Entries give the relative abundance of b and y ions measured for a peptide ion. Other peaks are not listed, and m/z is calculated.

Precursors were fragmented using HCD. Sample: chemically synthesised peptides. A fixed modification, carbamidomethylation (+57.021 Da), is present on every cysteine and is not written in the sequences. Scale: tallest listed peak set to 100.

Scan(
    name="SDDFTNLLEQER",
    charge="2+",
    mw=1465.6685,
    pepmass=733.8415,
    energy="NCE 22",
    mz_values=[175.119, 203.066, 304.162, 318.093, 432.220, 451.241, 465.162, 501.764, 561.263, 566.209, 575.299, 632.812, 674.347, 680.252, 690.326, 787.431, 793.336, 901.474, 906.420, 1002.521, 1035.463, 1149.590, 1163.521, 1264.617, 1292.564],
    intensity_values=[12, 9, 16, 42, 36, 1, 19, 2, 83, 19, 7, 9, 100, 8, 1, 31, 30, 46, 12, 45, 5, 9, 2, 5, 3],
    assignment=["y1", "b2", "y2", "b3", "y3", "y7^2", "b4", "y8^2", "y4", "b5", "y9^2", "y10^2", "y5", "b6", "y11^2", "y6", "b7", "y7", "b8", "y8", "b9", "y9", "b10", "y10", "b11"]
)

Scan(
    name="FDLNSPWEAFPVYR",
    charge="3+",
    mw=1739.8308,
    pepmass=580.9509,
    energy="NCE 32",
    mz_values=[175.119, 263.103, 267.655, 338.182, 341.190, 376.187, 437.251, 490.230, 534.303, 582.795, 626.311, 674.314, 681.372, 752.409, 860.394, 881.452, 1060.473, 1067.531, 1164.584],
    intensity_values=[9, 13, 29, 8, 2, 4, 11, 1, 100, 3, 1, 7, 20, 23, 2, 14, 2, 6, 2],
    assignment=["y1", "b2", "y4^2", "y2", "y5^2", "b3", "y3", "b4", "y4", "y9^2", "y10^2", "b6", "y5", "y6", "b7", "y7", "b9", "y8", "y9"]
)

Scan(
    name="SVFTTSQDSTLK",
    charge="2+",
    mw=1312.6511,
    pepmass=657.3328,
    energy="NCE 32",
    mz_values=[147.113, 187.108, 260.197, 334.176, 346.185, 361.245, 389.701, 435.224, 440.225, 448.277, 490.748, 563.304, 691.362, 778.394, 879.442, 980.490, 1127.558],
    intensity_values=[14, 71, 10, 15, 1, 12, 2, 5, 3, 34, 2, 24, 18, 65, 100, 76, 59],
    assignment=["y1", "b2", "y2", "b3", "y6^2", "y3", "y7^2", "b4", "y8^2", "y4", "y9^2", "y5", "y6", "y7", "y8", "y9", "y10"]
)

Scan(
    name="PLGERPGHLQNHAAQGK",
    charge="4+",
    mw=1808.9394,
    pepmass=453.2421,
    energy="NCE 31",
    mz_values=[147.113, 204.134, 211.144, 306.167, 332.193, 403.230, 422.725, 469.913, 474.267, 479.267, 483.759, 493.592, 533.941, 543.296, 571.636, 600.318, 611.326, 629.326, 725.369, 800.409],
    intensity_values=[17, 15, 10, 6, 6, 15, 4, 4, 17, 4, 10, 6, 100, 6, 83, 12, 6, 5, 7, 5],
    assignment=["y1", "y2", "b2", "y6^2", "y3", "y4", "b8^2", "b13^3", "y5", "b9^2", "y9^2", "b14^3", "y15^3", "b10^2", "y16^3", "b11^2", "y6", "y12^2", "y7", "y15^2"]
)

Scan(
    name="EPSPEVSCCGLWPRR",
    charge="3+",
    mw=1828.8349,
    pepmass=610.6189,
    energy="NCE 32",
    mz_values=[175.119, 227.103, 307.680, 314.135, 392.732, 428.273, 472.748, 552.763, 596.279, 645.813, 710.335, 758.861, 784.458, 802.377, 850.903, 944.488],
    intensity_values=[14, 22, 3, 12, 3, 3, 6, 13, 91, 100, 65, 78, 2, 51, 3, 2],
    assignment=["y1", "b2", "y4^2", "b3", "y6^2", "y3", "y7^2", "y8^2", "y9^2", "y10^2", "y11^2", "y12^2", "y6", "y13^2", "y14^2", "y7"]
)

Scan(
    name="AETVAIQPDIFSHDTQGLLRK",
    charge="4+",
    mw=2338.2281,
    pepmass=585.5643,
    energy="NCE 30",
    mz_values=[147.113, 201.087, 302.135, 303.214, 401.203, 472.240, 534.301, 542.958, 577.817, 623.339, 651.352, 707.894, 713.383, 713.723, 765.407, 813.934, 877.963, 930.537, 934.505, 970.023, 1154.628, 1301.696],
    intensity_values=[9, 19, 9, 1, 3, 8, 2, 18, 8, 6, 19, 12, 6, 3, 11, 100, 6, 4, 6, 11, 3, 3],
    assignment=["y1", "b2", "b3", "y2", "b4", "b5", "y9^2", "y14^3", "y10^2", "y16^3", "y11^2", "y12^2", "b7", "y19^3", "y13^2", "y14^2", "y15^2", "y8", "y16^2", "y17^2", "y10", "y11"]
)

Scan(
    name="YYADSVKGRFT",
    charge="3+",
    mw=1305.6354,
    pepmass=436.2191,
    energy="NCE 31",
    mz_values=[120.066, 267.134, 304.679, 354.214, 397.730, 414.200, 423.235, 455.243, 480.257, 490.762, 572.293, 608.352, 707.420, 794.452, 909.479, 980.516],
    intensity_values=[4, 3, 14, 5, 34, 1, 4, 36, 72, 75, 54, 100, 22, 30, 31, 10],
    assignment=["y1", "y2", "y5^2", "y6^2", "y7^2", "b7^2", "y3", "y8^2", "y4", "y9^2", "y10^2", "y5", "y6", "y7", "y8", "y9"]
)

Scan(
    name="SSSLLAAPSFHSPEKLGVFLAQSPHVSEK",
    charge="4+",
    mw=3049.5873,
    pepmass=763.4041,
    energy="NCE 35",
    mz_values=[147.113, 175.071, 262.103, 300.161, 348.687, 363.187, 375.187, 456.233, 462.256, 488.271, 548.293, 590.325, 599.315, 671.362, 696.367, 697.372, 699.872, 746.395, 756.414, 775.406, 783.400, 807.757, 820.462, 831.436, 855.446, 911.458, 933.510, 959.515, 982.495, 1095.579, 1211.132, 1242.648, 1398.738],
    intensity_values=[51, 29, 48, 8, 8, 66, 36, 17, 29, 22, 16, 28, 41, 17, 91, 41, 15, 12, 21, 12, 69, 24, 15, 25, 39, 53, 18, 33, 100, 53, 23, 44, 17],
    assignment=["y1", "b2", "b3", "y5^2", "y6^2", "y3", "b4", "y8^2", "y4", "b5", "y10^2", "y16^3", "y5", "y12^2", "y6", "y19^3", "y13^2", "y20^3", "y14^2", "y21^3", "y7", "y22^3", "y15^2", "y23^3", "b17^2", "y8", "y17^2", "y27^3", "y9", "y10", "y22^2", "y11", "y13"]
)